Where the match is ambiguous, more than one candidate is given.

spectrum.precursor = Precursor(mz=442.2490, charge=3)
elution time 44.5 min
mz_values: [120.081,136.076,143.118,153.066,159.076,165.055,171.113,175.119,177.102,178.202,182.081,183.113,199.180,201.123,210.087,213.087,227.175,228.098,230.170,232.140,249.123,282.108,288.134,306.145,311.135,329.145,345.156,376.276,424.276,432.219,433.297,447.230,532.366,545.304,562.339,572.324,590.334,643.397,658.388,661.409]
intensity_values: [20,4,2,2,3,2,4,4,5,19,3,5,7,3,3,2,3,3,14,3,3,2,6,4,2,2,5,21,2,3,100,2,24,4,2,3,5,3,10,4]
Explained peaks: 376.28 is y1 +K[TMT6plex], 433.30 is y2 +G, 532.37 is y3 +V, 661.41 is y4 +E, 171.11 is b2 +IG, 643.40 is y4-H2O, 143.12 is a2, 159.08 is int TG, 249.12 is int FT, 288.13 is int GFT-H2O, 306.15 is int GFT, 120.08 is Imm-F, 230.17 is intact tag
Candidate: IGFTGSTEVGK[TMT6plex] [very high]
PTMs: a TMT 6/10/11-plex tag on K11; Error: +1.1 ppm; Bonds covered: 5 of 10; Protein match: Cytosolic 10-formyltetrahydrofolate dehydrogenase (Aldh1l1, Q8R0Y6); Residues: 646-656; Organism: Mus musculus; Measured neutral mass: 1323.725 Da; Residues whose order the peaks leave open: I1-G2, F3-T7

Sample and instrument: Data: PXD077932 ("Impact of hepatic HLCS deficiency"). The sample comes from Mus musculus. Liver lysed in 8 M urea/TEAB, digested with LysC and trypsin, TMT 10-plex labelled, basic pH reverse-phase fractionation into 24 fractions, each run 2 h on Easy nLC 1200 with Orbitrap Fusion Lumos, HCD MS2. Recorded for this sample: run type: fraction series; material: liver; genotype: Hlcs floxed; time: 24 h fasted; tmt mix: eGFP-injected control and iCre-injected Hlcs liver knockout; fraction: 17. Proteins were digested with trypsin. Instrument used: Orbitrap Fusion Lumos. Fragmentation used: HCD.